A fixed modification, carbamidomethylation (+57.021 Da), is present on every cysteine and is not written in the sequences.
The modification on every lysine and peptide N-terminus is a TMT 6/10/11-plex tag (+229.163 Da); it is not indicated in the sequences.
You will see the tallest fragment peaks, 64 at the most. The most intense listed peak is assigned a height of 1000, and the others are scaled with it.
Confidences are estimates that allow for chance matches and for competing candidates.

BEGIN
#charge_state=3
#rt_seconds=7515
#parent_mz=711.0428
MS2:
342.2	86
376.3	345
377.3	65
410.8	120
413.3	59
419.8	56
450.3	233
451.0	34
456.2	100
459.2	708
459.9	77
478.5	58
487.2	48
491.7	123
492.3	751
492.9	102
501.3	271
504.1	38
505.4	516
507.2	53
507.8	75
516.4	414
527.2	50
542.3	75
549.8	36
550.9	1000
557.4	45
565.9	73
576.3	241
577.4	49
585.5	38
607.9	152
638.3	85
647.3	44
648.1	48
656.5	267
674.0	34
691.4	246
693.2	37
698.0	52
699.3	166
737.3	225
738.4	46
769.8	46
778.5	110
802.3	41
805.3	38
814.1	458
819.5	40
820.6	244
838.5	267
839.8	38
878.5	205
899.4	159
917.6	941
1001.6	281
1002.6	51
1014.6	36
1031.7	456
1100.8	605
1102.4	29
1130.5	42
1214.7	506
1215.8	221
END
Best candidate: GFGFVTYVNPEDAEK (confidence 99%)
Mods: only the fixed ones
Theoretical neutral mass: 2130.1039 Da
Precursor mass error: +1.2 ppm
Share of listed intensity explained: 84%
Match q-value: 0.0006
Source protein: Heterogeneous nuclear ribonucleoprotein 1 (PAPYR_8913, A0ABQ8UCA9)
Residues: 153-167
Precursor neutral mass: 2130.107 Da
Order not shown by the fragments: G1-F4
Fragment annotation: 376.3: y1, 377.3: y1 isotope, 410.8: y5 2+, 459.2: y6 2+, 492.3: b7-H2O 2+, 501.3: b7 2+, 505.4: y2, 516.4: y7 2+, 550.9: b8 2+, 565.9: y8 2+, 576.3: y3, 577.4: y3 isotope, 607.9: b9 2+, 638.3: b4, 656.5: b10 2+, 691.4: y4, 698.0: y10 2+, 737.3: b5, 738.4: b5 isotope, 778.5: b12 2+, 814.1: b13 2+, 820.6: y5, 838.5: b6, 878.5: b14 2+, 899.4: y6-H2O, 917.6: y6, 1001.6: b7, 1002.6: b7 isotope, 1014.6: y7-NH3, 1031.7: y7, 1100.8: b8, 1130.5: y8, 1214.7: b9, 1215.8: b9 isotope

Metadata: Species: Paratrimastix pyriformis. Conditions of this sample: material: cells; tmt channels: differential centrifugation subcellular fractions (LOPIT). The sample was digested using trypsin. Fragment spectra were generated by CID and measured on Orbitrap Fusion. Fragments were measured at unit resolution, so match them within 0.5 m/z.